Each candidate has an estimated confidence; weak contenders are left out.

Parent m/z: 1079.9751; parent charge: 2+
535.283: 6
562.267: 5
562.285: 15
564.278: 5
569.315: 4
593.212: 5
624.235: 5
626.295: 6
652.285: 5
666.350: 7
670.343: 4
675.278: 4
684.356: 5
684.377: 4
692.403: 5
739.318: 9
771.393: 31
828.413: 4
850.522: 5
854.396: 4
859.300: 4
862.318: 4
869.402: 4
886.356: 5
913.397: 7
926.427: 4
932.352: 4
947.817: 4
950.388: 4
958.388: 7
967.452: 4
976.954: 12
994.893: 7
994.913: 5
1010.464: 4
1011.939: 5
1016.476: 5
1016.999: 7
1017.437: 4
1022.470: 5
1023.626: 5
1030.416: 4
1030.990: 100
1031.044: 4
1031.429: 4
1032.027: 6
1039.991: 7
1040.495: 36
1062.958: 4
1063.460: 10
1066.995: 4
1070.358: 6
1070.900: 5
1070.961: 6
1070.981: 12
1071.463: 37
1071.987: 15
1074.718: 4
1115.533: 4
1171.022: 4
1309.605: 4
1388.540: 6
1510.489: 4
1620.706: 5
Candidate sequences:
* HAQRS[+79.9663]PEASQTDSPVESPR (highly likely)
Monoisotopic mass: 2157.9440 Da; Precursor mass error: -3.9 ppm; Bonds covered: 4 of 18; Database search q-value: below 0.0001; Protein: Tight junction protein ZO-3 (TJP3, O95049); Measured neutral mass: 2157.936 Da
Fragment annotation:
precursor-H3PO4 2+	1030.990
precursor-NH3 2+	1071.463
y7	771.393
b5-H3PO4	562.285
precursor-H2O 2+	1070.981
b6-H2O	739.318
y6-H2O	666.350
b12	1388.540
b7	886.356
y5-H2O	569.315
y8-NH3	869.402
y6	684.377
y10	1115.533

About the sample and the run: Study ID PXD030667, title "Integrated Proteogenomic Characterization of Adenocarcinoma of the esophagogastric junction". The origin of the sample is Homo sapiens. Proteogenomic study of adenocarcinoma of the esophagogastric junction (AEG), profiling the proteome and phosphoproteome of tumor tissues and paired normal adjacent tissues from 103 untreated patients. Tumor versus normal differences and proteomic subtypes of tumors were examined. The enzyme used for digestion was trypsin. Mass spectrometer: autoflex.